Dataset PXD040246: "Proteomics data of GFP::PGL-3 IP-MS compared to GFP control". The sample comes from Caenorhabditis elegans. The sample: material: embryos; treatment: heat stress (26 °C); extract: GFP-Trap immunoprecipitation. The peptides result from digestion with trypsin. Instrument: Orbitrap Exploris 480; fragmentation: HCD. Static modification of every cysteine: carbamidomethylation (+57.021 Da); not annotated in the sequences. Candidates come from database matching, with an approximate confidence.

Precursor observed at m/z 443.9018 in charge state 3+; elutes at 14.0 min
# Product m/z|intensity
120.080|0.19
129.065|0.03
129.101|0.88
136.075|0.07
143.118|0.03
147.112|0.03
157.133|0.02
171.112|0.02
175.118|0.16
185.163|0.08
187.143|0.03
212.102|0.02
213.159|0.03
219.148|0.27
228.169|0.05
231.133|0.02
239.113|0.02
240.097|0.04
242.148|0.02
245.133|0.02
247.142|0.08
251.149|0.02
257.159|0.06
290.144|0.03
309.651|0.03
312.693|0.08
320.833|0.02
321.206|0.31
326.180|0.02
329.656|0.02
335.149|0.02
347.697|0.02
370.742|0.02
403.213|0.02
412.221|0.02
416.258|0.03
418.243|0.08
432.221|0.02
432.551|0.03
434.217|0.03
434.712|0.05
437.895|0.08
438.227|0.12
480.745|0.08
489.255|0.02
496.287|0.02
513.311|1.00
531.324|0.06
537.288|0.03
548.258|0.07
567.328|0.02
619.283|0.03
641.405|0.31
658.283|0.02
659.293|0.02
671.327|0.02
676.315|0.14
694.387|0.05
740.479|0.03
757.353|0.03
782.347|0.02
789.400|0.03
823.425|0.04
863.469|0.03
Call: QQLHEYIKDR, 99%
Modified residues: none | Elemental formula: C58H92N18O18 | Calculated monoisotopic mass: 1328.6837 Da | Error: -0.1 ppm | Intensity explained: 40% | Bond coverage: 8 of 9 | Species: Caenorhabditis elegans | Observed mass: 1328.684 Da | Residues whose order the peaks leave open: none
Matched peaks:
y4-H2O+: 513.311
y1+: 175.118
p-NH3+++: 438.227
y7++: 480.745
p-H2O+++: 437.895
y3+: 418.243
imm(Y): 136.075
y4-H2O++: 257.159
y4+: 531.324
y5+: 694.387
y6+: 823.425
b2-NH3+: 240.097
y2+: 290.144
b5-H2O++: 309.651
b5-NH3+: 619.283
y8++: 537.288
b4-H2O+: 489.255
b2-H2O+: 239.113
b6-NH3+: 782.347
y6-H2O++: 403.213
y6++: 412.221
y7+++: 320.833
y5++: 347.697
b4-H2O++: 245.133